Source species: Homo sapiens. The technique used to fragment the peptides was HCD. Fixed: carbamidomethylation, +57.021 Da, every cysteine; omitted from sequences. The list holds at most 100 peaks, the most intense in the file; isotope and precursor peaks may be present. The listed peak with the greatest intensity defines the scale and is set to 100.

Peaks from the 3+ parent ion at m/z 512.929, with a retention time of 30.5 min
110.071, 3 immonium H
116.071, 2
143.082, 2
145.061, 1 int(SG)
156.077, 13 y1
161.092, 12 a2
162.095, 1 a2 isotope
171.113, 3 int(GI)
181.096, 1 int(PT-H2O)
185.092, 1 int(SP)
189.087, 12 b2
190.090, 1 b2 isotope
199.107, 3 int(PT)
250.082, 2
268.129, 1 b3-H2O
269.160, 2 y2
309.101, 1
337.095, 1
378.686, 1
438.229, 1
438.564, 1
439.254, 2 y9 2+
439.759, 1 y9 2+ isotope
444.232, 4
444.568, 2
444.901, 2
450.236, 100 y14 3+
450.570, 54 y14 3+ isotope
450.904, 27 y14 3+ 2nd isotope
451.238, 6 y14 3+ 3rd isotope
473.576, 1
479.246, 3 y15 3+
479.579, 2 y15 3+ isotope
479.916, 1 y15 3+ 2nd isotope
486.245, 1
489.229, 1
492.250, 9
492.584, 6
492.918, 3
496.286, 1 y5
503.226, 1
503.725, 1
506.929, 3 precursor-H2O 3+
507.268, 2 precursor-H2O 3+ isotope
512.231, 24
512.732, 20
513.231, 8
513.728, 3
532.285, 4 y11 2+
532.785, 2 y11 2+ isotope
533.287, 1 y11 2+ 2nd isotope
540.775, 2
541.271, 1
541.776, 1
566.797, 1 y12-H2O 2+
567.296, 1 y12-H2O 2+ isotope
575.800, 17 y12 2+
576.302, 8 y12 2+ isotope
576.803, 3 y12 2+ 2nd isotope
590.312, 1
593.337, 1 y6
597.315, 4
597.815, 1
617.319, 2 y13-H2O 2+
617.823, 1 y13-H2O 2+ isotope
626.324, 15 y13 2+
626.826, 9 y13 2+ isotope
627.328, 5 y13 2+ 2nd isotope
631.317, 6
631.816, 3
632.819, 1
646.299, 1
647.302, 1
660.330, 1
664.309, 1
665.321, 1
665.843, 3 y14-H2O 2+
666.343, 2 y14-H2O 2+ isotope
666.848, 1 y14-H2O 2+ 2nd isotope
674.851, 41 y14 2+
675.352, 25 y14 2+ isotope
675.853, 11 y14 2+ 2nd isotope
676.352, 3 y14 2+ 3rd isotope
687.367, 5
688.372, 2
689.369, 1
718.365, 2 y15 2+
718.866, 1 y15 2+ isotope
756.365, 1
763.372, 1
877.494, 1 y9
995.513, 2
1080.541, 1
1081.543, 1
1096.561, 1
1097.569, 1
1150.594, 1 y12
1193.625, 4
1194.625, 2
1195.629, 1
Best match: TSPTSGEGARPGGIIH, 99%
Mods: none; Theoretical neutral mass: 1535.7692 Da; Share of listed intensity explained: 75%; Bond coverage: 10 of 15; Protein match: C-Jun-amino-terminal kinase-interacting protein 3 (MAPK8IP3, Q9UPT6); Measured neutral mass: 1535.765 Da; Order not shown by the fragments: G6-E7, G8-R10, G12-I14